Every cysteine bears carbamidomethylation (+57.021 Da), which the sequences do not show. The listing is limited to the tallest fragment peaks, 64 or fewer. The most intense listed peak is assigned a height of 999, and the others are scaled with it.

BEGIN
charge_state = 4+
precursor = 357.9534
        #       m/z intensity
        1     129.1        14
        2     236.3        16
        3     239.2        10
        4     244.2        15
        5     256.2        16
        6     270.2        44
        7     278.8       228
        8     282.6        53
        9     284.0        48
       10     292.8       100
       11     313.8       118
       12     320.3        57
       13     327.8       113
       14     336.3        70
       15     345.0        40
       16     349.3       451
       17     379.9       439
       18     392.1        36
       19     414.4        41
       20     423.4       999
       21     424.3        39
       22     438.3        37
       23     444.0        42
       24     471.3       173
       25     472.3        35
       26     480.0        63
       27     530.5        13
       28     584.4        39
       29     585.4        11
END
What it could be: {"VRTNLSGTAEKPR": "good, 90%"}
Formula: C59H105N21O20
Calculated monoisotopic mass: 1427.7845 Da
Precursor mass error: +0.0 ppm
Bonds covered: 4 of 12
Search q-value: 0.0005
Source protein: Large ribosomal subunit protein uL18 (rplR, A6QJ76)
Measured neutral mass: 1427.784 Da
Peak assignments: 379.9 [y7++], 423.4 [y8++], 480.0 [y9++], 320.3 [y9+++], 392.1 [y11+++], 256.2 [b2], 471.3 [b4], 584.4 [b5], 292.8 [b5++], 336.3 [b6++], 414.4 [y8-H2O++], 472.3 [b4 13C], 585.4 [b5 13C]

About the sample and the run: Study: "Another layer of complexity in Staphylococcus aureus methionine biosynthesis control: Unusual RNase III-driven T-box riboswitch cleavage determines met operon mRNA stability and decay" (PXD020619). The biological source of the sample is Staphylococcus aureus subsp. aureus str. Newman. The sample: strain: Newman; material: cells; medium: chemically defined medium without methionine; treatment: methionine addition after methionine deprivation; dose: 10 mM methionine. The proteins were cleaved with trypsin. MS2 resolution: low (0.5 m/z tolerance).